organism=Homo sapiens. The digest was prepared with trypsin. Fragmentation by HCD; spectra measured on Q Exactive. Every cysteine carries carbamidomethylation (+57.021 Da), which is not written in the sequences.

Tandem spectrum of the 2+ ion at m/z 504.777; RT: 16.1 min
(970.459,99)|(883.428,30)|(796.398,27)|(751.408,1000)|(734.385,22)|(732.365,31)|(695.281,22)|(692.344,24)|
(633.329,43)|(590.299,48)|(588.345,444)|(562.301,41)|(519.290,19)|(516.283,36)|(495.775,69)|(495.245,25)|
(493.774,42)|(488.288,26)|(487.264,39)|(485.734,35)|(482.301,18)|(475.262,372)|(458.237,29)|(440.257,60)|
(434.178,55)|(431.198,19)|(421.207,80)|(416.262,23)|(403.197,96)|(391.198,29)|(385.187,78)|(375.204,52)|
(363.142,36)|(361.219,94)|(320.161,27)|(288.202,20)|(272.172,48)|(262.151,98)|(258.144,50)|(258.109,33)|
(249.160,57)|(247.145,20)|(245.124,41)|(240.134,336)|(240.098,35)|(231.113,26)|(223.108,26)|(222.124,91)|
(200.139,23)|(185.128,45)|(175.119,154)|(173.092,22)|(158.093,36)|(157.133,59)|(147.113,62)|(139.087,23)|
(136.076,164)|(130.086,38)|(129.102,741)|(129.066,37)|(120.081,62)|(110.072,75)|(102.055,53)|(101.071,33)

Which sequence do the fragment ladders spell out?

The neutral mass calculated from the precursor m/z 504.777 and charge 2+ is 1007.539 Da.

y-ion ladder, read starting at the C-terminus, from H2O plus a proton (19.018):
y1 175.119: +156.101 = R
y2 262.151: +87.032 = S
y3 361.219: +99.068 = V
y4 475.262: +114.043 = N
y5 588.345: +113.083 = L/I
y6 751.408: +163.063 = Y
Subtract the last y ion from the whole peptide (MH+): 257.14 = maybe E + K, or R + T; order not shown

In the b series, reading runs from the N-terminus and begins at a proton (1.007):
b2 258.144: +257.137 = maybe E + K, or R + T; order not shown
b3 421.207: +163.063 = Y

What the steps support is [257.137 Da]YLNVSR; they leave the rest open. I and L are not distinguished.

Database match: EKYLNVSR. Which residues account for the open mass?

257.137 = EK (calculated 257.138)
The peptide's calculated mass is 1007.540 Da.

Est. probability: 99%
Annotation: 751.408 [y6], 588.345 [y5], 475.262 [y4], 240.134 [b2-H2O], 136.076 [imm. Y], 175.119 [y1], 262.151 [y2], 403.197 [b3-H2O], 361.219 [y3], 421.207 [b3], 495.775 [precursor-H2O++], 440.257 [y7++], 102.055 [a1], 258.144 [b2], 245.124 [y2-NH3], 516.283 [b4-H2O], 158.093 [y1-NH3], 458.237 [y4-NH3], 391.198 [internal-YLN], 734.385 [y6-NH3], 519.290 [internal-KYLN]